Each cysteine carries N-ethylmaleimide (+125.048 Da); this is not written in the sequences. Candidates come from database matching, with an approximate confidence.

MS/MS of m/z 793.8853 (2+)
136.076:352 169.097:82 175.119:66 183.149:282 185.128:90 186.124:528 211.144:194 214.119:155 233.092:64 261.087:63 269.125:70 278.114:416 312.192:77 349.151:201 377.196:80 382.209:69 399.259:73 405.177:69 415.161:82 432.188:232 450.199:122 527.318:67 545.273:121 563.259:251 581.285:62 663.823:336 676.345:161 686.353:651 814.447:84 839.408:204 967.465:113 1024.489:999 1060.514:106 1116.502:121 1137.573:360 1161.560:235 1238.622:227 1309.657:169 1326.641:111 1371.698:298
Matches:
1. YNATIGQYIGEMAR	99%
Cleavages seen: 10 of 13
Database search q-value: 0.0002
Organism: Drosophila melanogaster
Measured neutral mass: 1585.756 Da
Residues whose order the peaks leave open: Y1-N2, G10-E11, M12-A13
Annotation:
175.119: y1+
377.196: y3+
563.259: y5+
676.345: y6+
839.408: y7+
967.465: y8+
1024.489: y9+
1137.573: y10+
1238.622: y11+
1309.657: y12+
278.114: b2+
349.151: b3+
450.199: b4+
261.087: b2-NH3+
432.188: b4-H2O+
545.273: b5-H2O+
136.076: immonium Y

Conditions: Origin (species): Drosophila melanogaster. Conditions of this sample: strain: S2R+; material: cells; silac mix: Hakai knockdown (heavy) vs lacZ control knockdown (light), forward. Digestion: trypsin. Instrument: Q Exactive Plus (fragmentation by HCD).